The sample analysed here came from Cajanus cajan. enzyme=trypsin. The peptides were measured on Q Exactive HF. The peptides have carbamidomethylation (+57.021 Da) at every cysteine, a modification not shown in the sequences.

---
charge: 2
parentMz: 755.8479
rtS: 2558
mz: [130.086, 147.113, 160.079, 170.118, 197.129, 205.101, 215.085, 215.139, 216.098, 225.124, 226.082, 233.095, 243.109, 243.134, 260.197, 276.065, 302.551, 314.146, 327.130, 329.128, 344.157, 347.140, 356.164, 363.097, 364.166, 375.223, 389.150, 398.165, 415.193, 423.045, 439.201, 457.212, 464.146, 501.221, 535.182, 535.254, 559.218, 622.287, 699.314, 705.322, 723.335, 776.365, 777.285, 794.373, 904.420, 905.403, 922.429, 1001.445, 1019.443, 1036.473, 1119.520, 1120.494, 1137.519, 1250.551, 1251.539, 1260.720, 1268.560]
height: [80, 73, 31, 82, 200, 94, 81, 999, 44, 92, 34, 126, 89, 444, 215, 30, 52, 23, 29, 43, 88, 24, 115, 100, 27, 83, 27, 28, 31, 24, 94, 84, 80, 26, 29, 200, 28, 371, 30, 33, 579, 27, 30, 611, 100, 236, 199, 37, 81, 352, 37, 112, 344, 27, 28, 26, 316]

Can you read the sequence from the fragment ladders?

The precursor's neutral mass is 1509.681 Da, given m/z 755.8479 and charge 2+.

y series, read from the C-terminus, starting from water plus a proton (19.018):
y1 147.113: +128.095 = K
y2 260.197: +113.084 = L/I
y3 375.223: +115.026 = D
y4 535.254: +160.031 = C(+57.02)
y5 622.287: +87.033 = S
y6 723.335: +101.048 = T
y7 794.373: +71.038 = A
y8 922.429: +128.056 = Q
y9 1036.473: +114.044 = N
y10 1137.519: +101.046 = T
y11 1268.560: +131.041 = M
From the end of the y ladder to the whole peptide (MH+): 242.13 = a gap that fits E + L/I, or K + N (order open)

Sequence with mass gaps: <gap 242.13>MTNQATSCDLK. Mass does not tell L from I, so L stands for either.

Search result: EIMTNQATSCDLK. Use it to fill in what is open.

EI accounts for the 242.13 gap (calc. 242.127).
Calculated mass 1509.680 Da; observed 1509.681 Da.

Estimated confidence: very high
Annotated peaks: 130.086 y1-NH3, 147.113 y1, 205.101 MT-CO internal, 215.085 MT-H2O internal, 215.139 a2, 216.098 TN internal, 225.124 b2-H2O, 233.095 MT internal, 243.109 NQ internal, 243.134 b2, 260.197 y2, 276.065 CD internal, 314.146 NQA internal, 329.128 MTN-H2O internal, 344.157 TNQ internal, 347.140 MTN internal, 356.164 b3-H2O, 363.097 SCD internal, 375.223 y3, 389.150 CDL internal, 415.193 TNQA internal, 457.212 b4-H2O, 464.146 TSCD internal, 535.254 y4, 622.287 y5, 699.314 b6-H2O, 705.322 y6-H2O, 723.335 y6, 776.365 y7-H2O, 794.373 y7, 904.420 y8-H2O, 905.403 y8-NH3, 922.429 y8, 1019.443 y9-NH3, 1036.473 y9, 1119.520 y10-H2O, 1120.494 y10-NH3, 1137.519 y10, 1250.551 y11-H2O, 1251.539 y11-NH3, 1268.560 y11